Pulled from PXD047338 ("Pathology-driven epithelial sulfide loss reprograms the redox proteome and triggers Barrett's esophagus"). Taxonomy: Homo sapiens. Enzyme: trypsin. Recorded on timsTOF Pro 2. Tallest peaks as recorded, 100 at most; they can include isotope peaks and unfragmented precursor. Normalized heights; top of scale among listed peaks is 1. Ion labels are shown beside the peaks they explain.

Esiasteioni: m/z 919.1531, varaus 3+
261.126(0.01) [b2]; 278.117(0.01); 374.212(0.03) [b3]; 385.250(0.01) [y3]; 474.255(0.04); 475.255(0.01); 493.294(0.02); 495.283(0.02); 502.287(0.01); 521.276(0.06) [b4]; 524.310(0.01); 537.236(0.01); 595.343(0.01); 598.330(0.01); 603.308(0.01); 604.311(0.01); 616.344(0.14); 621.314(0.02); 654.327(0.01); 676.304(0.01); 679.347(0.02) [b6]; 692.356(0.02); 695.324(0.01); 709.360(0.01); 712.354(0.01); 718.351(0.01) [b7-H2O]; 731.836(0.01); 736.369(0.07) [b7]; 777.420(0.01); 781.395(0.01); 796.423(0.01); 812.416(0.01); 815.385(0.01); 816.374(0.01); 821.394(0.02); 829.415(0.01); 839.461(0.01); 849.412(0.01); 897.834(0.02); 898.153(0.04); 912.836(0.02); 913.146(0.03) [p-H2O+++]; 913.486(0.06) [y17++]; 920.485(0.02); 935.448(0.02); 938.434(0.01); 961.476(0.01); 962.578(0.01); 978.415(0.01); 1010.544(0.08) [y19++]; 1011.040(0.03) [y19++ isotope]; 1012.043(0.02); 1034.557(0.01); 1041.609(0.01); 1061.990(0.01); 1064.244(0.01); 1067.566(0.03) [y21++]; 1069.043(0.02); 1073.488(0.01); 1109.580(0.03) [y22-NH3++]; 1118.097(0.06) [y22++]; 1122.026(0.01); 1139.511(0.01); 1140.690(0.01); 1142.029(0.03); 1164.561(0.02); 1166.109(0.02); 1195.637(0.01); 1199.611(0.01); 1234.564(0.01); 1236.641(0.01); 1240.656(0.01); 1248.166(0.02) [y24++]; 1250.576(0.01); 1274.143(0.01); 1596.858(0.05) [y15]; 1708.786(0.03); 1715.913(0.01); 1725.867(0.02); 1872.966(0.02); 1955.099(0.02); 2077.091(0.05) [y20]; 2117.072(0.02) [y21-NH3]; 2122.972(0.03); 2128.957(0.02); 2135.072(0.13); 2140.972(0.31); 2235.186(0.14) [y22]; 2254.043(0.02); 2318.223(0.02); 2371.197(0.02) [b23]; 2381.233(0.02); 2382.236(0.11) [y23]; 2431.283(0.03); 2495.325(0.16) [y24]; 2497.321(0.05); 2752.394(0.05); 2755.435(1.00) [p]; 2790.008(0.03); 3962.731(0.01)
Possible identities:
#1 IM[Oxidation]LFTGGPPTQGPGM[Oxidation]VVGDELKIPIR (fairly confident, 90%)
Mods: oxidation on M2 and oxidation on M15 | Formula: C123H203N31O36S2 | Matched intensity: 54% | Bond coverage: 9 of 25 | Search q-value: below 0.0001 | Source protein: Protein transport protein Sec23B (SEC23B, Q15437) | Location: 288-313 | Taxon: Homo sapiens | Observed mass: 2754.437 Da | Residues the ladder does not order: I1-M2, T10-Q11, G12-I23, P24-R26
Looks chimeric with: M[Oxidation]KNLIPFDQM[Oxidation]TIEDLNEAFPETK/3 at m/z 919.44, with 474.255: y4 | 616.344: b5 | 692.356: y6 | 935.448: y8 | 1708.786: b14 | 2140.972: y18 | 2254.043: y19